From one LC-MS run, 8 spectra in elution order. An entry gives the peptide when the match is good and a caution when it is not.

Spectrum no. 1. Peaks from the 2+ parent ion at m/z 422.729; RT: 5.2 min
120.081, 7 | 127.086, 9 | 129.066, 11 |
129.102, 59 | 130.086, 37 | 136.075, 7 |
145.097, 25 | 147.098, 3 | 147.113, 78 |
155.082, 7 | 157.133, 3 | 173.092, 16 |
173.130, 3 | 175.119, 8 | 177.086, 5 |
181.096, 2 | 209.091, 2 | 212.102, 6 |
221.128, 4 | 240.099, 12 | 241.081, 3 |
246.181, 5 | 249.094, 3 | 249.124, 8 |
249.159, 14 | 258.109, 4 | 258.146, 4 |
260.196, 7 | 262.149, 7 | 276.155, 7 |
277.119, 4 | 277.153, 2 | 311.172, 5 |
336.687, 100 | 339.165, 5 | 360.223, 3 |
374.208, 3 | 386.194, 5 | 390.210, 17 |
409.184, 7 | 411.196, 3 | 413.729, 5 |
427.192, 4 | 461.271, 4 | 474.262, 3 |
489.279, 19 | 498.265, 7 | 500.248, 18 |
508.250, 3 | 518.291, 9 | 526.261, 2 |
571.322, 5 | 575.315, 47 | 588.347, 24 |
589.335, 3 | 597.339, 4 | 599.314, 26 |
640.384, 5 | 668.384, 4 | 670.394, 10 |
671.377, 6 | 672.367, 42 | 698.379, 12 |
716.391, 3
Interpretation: ATPGGTGGVK, firm
Backbone bonds with an ion: 7 of 9
Interpreted peaks: y1 +K = 147.11, y2 +V = 246.18, y4 +GG = 360.22, y5 +T = 461.27, y6 +G = 518.29, y7 +G = 575.32, y8 +P = 672.37, y8²⁺ = 336.69, b2 +AT = 173.09, y1-H2O = 129.10, y1-NH3 = 130.09, b2-H2O = 155.08, a2 = 145.10, parent-H2O²⁺ = 413.73, int. PGG = 212.10, int. PGGTGG = 427.19

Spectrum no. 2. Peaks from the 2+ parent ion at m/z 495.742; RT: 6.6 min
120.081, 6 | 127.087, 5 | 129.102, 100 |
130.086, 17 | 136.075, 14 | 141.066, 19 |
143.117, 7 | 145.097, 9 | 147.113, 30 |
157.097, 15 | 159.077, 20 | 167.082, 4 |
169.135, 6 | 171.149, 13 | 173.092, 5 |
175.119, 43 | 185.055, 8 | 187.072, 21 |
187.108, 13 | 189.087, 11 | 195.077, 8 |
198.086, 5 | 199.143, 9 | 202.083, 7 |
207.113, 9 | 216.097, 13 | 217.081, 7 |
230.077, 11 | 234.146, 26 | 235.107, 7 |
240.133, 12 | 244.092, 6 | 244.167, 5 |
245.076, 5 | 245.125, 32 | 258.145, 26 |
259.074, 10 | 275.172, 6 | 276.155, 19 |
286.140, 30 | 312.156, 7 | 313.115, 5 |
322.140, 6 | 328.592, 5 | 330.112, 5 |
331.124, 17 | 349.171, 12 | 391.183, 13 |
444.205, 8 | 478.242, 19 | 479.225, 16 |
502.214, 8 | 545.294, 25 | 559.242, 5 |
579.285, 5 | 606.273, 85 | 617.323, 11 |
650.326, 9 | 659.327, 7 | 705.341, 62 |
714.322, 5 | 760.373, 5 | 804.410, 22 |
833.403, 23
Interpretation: ADVVSQDEK, firm
Backbone bonds with an ion: 6 of 8
Interpreted peaks: y1 +K = 147.11, y2 +E = 276.16, y3 +D = 391.18, y5 +SQ = 606.27, y6 +V = 705.34, y7 +V = 804.41, b2 +AD = 187.07, b3 +V = 286.14, y1-H2O = 129.10, y1-NH3 = 130.09, y4-NH3 = 502.21, a2 = 159.08, a3 = 258.15, int. SQD-H2O = 313.12, int. SQD = 331.12

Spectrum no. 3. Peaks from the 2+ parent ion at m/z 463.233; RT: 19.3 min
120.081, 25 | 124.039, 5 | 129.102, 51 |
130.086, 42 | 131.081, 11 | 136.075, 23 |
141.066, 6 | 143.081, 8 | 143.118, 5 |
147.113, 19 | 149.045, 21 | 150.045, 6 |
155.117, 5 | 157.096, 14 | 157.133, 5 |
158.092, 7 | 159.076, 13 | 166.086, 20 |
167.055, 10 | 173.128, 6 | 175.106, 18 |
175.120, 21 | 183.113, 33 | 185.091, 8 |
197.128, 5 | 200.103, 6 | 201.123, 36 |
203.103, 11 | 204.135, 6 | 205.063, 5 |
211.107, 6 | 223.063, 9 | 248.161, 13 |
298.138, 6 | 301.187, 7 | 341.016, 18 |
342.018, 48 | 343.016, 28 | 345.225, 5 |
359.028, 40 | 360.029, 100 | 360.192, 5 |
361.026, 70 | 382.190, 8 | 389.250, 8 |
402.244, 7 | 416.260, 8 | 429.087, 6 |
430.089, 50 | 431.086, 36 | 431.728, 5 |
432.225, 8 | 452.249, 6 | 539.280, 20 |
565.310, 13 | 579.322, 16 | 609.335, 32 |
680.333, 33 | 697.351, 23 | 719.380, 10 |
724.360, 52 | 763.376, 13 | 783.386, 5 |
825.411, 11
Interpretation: AAGM[Oxidation]YAGLR, good; alternatively EVSASGFTK, speculative
The fragments do not clearly separate these candidates.
Backbone bonds with an ion: 6 of 8
Interpreted peaks for the leading candidate: y1 +R = 175.12, y3 +GL = 345.23, y4 +A = 416.26, y5 +Y = 579.32, y7 +GM[Oxidation] = 783.39, b2 +AA = 143.08, b3 +G = 200.10, y1-NH3 = 158.09, y7-CH4SO = 719.38, Imm-Y = 136.08

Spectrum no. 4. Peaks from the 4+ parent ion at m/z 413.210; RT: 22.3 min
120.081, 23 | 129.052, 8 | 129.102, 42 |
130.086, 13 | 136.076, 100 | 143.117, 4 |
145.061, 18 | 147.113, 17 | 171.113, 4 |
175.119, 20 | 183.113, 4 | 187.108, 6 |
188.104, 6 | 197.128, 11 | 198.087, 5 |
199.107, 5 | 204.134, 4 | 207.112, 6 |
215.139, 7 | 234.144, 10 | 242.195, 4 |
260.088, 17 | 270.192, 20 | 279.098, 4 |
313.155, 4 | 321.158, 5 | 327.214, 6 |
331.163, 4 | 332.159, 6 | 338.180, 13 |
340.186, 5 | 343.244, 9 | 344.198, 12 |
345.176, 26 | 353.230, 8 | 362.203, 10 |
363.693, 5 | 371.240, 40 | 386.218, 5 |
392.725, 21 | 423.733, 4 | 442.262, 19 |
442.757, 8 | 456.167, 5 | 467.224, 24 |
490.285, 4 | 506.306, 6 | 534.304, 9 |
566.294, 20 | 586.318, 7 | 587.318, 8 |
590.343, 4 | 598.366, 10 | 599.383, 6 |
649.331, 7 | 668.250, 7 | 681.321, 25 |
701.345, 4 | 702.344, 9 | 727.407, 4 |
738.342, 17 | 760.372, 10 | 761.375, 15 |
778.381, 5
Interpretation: M[Oxidation]HGGGPDVVAGRPLDR, good
Backbone bonds with an ion: 5 of 15
Interpreted peaks: y1 +R = 175.12, y7²⁺ = 392.73, y8²⁺ +V = 442.26, b5 = 456.17, b7 +PD = 668.25

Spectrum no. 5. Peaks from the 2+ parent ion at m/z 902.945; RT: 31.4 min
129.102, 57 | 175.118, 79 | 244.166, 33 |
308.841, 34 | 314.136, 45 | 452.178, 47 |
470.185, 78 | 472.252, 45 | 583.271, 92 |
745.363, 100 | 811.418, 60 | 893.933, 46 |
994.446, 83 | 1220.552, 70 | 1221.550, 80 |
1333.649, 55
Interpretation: LSDRLPEPYSNESAAR, good
Backbone bonds with an ion: 5 of 15; Species: Arabidopsis thaliana
Interpreted peaks: y1 +R = 175.12, y9 = 994.45, y11 +PE = 1220.55, y12 +L = 1333.65, y13²⁺ +R = 745.36, b4 = 472.25, b7 +LPE = 811.42, parent-H2O²⁺ = 893.93, y11 iso1 = 1221.55

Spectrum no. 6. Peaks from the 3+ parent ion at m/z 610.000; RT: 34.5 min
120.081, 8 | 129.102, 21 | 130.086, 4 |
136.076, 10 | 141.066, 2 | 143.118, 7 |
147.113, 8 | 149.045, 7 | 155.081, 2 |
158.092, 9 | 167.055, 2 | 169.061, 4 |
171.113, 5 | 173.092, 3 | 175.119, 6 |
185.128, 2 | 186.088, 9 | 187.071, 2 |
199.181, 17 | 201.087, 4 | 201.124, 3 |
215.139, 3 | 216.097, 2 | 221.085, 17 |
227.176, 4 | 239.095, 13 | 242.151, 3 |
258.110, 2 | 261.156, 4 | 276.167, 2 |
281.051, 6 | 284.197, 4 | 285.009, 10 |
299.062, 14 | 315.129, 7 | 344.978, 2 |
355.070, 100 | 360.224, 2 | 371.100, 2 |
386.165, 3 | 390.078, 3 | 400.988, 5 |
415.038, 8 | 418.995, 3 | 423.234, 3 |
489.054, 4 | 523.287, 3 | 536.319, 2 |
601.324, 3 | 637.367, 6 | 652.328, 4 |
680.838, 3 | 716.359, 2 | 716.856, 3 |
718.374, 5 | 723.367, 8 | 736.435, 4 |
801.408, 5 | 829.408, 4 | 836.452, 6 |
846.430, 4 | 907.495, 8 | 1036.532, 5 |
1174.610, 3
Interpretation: LIGLAGETNIQGEEQKK, firm
Backbone bonds with an ion: 9 of 16
Interpreted peaks: y1 +K = 147.11, y6 = 718.37, y7 +Q = 846.43, y10 +TNI = 1174.61, y11²⁺ +E = 652.33, y12²⁺ +G = 680.84, y13²⁺ +A = 716.36, y15²⁺ +GL = 801.41, b2 +LI = 227.18, b3 +G = 284.20, y1-H2O = 129.10, y1-NH3 = 130.09, y7-NH3 = 829.41, a2 = 199.18, y13²⁺ iso1 = 716.86

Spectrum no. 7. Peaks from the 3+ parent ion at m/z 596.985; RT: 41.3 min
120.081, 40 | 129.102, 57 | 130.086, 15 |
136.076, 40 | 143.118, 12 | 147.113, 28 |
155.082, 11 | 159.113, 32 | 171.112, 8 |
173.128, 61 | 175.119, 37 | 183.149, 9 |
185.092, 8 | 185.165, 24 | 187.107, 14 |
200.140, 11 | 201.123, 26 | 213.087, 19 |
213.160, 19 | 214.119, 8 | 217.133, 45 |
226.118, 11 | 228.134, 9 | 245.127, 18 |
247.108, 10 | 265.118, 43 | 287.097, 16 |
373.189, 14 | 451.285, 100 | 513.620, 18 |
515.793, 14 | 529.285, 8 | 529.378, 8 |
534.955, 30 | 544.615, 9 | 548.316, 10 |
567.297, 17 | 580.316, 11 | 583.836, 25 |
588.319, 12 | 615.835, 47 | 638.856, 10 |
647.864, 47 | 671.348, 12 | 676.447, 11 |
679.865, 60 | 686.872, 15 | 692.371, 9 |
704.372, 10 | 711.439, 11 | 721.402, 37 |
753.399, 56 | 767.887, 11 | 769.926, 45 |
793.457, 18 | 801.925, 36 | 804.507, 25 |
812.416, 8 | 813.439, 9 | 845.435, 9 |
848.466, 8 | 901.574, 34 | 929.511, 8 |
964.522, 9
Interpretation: VSPFQAEGLRPVM[Oxidation]VSR, firm
Backbone bonds with an ion: 9 of 15
Interpreted peaks: y1 +R = 175.12, y6 = 704.37, y9²⁺ +GLR = 515.79, y10²⁺ +E = 580.32, y11²⁺ +A = 615.84, y12²⁺ +Q = 679.87, y13²⁺ +F = 753.40, y14²⁺ +P = 801.93, y14³⁺ = 534.96, y15²⁺ +S = 845.44, b2 +VS = 187.11, y2-NH3 = 245.13, y10-CH4SO²⁺ = 548.32, y11-CH4SO²⁺ = 583.84, y12-CH4SO²⁺ = 647.86, y12-NH3²⁺ = 671.35, y13-CH4SO²⁺ = 721.40, y14-CH4SO²⁺ = 769.93, y15-CH4SO²⁺ = 813.44, a2 = 159.11, int. PFQ = 373.19, Imm-F = 120.08

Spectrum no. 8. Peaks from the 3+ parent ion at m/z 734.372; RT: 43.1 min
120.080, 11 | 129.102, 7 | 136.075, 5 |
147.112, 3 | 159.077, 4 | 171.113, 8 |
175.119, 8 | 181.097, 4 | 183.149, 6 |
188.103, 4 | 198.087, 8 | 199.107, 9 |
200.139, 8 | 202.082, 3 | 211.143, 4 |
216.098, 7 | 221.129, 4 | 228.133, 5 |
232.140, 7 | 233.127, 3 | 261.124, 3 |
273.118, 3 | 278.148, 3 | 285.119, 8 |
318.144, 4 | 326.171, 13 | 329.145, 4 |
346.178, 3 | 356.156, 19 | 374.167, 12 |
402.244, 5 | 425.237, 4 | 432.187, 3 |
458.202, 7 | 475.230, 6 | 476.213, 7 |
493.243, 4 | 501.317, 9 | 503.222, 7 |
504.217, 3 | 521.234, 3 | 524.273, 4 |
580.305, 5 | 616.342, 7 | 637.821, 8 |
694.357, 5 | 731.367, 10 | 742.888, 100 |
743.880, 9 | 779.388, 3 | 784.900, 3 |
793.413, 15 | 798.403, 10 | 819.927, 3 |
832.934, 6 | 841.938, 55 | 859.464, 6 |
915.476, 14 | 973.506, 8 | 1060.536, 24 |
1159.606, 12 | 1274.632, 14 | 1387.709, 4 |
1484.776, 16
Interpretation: NLGPYVATM[Oxidation]AEIEGLDAHKR, tentative
Interpreted peaks: y1 +R = 175.12, y13²⁺ = 743.88, y14²⁺ +A = 779.39, b2 +NL = 228.13, y15-H2O²⁺ = 819.93, b8-H2O = 798.40, a2 = 200.14, Imm-Y = 136.08
Probable second peptide in the scan: ASNTFPTPLDVSNKDDVAVGR, 3+, precursor 735.04. Ions: b2 = 159.08, y2 = 232.14, b3 = 273.12, b4 = 374.17, y4 = 402.24, y5 = 501.32, b5 = 521.23, y6 = 616.34, y7 = 731.37, y8 = 859.46, y9 = 973.51, y10 = 1060.54, y11 = 1159.61, y12 = 1274.63, y13 = 1387.71, y14 = 1484.78

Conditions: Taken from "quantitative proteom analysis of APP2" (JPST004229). Species: Arabidopsis thaliana. The study examines how Rubisco large subunit (RbcL) in Arabidopsis is processed at its N-terminus by chloroplast aminopeptidases (MetAP1C, AMPP2) and the acetyltransferase GNAT7. It asks how disrupting this pathway affects Rubisco assembly, stimulation and stability. This dataset is a quantitative proteome analysis related to AMPP2. Digestion was done with trypsin. The measurements used Orbitrap Exploris 480 as the mass spectrometer and HCD for fragmentation.